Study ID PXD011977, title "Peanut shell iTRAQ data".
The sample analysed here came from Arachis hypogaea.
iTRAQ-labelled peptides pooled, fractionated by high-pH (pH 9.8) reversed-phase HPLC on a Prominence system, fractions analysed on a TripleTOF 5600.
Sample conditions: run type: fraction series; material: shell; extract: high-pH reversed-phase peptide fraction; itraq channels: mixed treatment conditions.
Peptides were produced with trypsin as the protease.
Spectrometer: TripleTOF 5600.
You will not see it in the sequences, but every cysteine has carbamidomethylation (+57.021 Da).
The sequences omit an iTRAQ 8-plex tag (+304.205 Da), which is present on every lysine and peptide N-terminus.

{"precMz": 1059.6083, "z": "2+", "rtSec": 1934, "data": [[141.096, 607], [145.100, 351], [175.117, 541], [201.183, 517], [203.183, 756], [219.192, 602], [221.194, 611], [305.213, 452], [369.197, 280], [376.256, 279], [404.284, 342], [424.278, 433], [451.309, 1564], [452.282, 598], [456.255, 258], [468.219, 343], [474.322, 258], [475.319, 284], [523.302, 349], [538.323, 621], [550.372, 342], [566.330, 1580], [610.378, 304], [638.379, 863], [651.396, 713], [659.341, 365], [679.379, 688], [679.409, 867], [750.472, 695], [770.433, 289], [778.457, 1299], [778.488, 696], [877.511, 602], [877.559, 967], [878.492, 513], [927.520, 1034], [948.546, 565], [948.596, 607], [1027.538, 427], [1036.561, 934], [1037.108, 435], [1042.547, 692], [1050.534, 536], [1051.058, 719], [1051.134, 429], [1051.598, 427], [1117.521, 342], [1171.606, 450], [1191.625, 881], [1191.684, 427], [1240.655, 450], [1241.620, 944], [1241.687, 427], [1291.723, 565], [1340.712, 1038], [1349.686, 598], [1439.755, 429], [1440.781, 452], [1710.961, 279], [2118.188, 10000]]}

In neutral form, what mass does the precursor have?
2117.202 Da, which is the difference m/z − 1.00728 multiplied by 2.

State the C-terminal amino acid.
K, lysine.

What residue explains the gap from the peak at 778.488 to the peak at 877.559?
Gap 99.071: valine (V), residue mass 99.068.

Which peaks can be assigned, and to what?
ion	m/z
y6	927.520
y7 +D	1042.547
y9 +AQ	1241.620
y10 +V	1340.712
y11 +V	1439.755
b1 +F	452.282
b2 +N	566.330
b3 +L	679.409
b4 +V	778.488
b5 +V	877.559
b6 +A	948.596
b8 +QD	1191.684
a1	424.278
a2	538.323
precursor	2118.188
cleaved tag	305.213

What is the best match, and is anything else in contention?
#1 FNLVVAQDGTGNFK (prob. 99%)

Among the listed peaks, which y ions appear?
y6, y7, y9, y10 and y11.

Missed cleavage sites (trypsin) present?
None were missed.